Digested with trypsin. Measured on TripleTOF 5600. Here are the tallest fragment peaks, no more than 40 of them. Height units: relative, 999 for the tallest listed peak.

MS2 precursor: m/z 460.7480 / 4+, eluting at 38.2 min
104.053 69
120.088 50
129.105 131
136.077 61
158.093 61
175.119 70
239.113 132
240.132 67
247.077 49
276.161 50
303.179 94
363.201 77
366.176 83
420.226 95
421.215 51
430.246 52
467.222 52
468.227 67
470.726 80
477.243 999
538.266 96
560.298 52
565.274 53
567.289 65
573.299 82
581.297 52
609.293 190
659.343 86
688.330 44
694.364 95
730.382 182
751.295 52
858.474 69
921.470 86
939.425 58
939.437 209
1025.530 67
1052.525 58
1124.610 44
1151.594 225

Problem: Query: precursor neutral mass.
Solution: Taking the proton mass 1.00728 off the m/z and then multiplying by 4 gives 1838.963 Da.

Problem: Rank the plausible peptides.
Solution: MDKAQIHDIVLVGGSTR 99%

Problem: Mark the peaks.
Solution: y5 477.24, b10 1151.59, b8 939.44, b14-18^2 730.38, y4 420.23, int IHD 366.18, y3 363.20, y1 175.12, imm M 104.05, b10-18^2 567.29, y1-17 158.09, b9 1052.53, b2 247.08

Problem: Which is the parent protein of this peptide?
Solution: Heat shock cognate 71 kDa protein (A0A8C1YJ33), residues 358 to 374 (shared; other genes: 41).

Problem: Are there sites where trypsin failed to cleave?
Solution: 1 left uncut: after K3.

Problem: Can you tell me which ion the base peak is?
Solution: At m/z 477.243: y5, corresponding to the last 5 residues (GGSTR), charge 1+.

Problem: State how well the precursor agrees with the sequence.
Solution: Expected m/z 460.7491; deviation -2.4 ppm.